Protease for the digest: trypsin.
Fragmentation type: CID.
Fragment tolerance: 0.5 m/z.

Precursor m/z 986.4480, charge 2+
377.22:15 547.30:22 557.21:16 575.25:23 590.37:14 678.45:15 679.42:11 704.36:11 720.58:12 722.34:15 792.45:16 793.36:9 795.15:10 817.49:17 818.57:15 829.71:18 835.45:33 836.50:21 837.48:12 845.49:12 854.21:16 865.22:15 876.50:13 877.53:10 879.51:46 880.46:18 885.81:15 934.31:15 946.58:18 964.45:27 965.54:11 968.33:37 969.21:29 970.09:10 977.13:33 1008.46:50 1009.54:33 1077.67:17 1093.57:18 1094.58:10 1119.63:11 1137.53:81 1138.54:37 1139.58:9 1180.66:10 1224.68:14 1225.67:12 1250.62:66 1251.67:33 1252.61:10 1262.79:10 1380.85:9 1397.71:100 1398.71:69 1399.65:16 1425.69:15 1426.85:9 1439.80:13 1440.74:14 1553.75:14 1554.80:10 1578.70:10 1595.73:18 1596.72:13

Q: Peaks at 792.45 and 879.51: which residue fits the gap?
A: The gap equals 87.06 and corresponds to serine (S), which has a residue mass of 87.03.

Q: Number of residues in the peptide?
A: It contains 18 residues.

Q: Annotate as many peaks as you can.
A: 377.22 = y3 +TEK, 547.30 = y5 +GL, 678.45 = y6 +M, 792.45 = y7 +N, 879.51 = y8 +S, 1008.46 = y9 +E, 1137.53 = y10 +E, 1250.62 = y11 +L, 1397.71 = y12 +F, 1553.75 = y14 +GV, 575.25 = b6, 722.34 = b7 +F, 835.45 = b8 +L, 964.45 = b9 +E, 1093.57 = b10 +E, 1180.66 = b11 +S, 1425.69 = b13 +NM, 1595.73 = b15 +GL, 557.21 = b6-H2O, 704.36 = b7-H2O, 817.49 = b8-H2O, 1578.70 = b15-NH3, 977.13 = p-H2O++, 793.36 = y7 M+1, 836.50 = b8 M+1, 880.46 = y8 M+1, 965.54 = b9 M+1, 1009.54 = y9 M+1, 1094.58 = b10 M+1, 1138.54 = y10 M+1, 1251.67 = y11 M+1, 1398.71 = y12 M+1, 1426.85 = b13 M+1, 1554.80 = y14 M+1, 1596.72 = b15 M+1

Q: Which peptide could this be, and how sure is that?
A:
* SDSEGVFLEESNMGLTEK | 99%

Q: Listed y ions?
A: y3, y5, y6, y7, y8, y9, y10, y11, y12 and y14.

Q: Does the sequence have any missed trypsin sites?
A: No.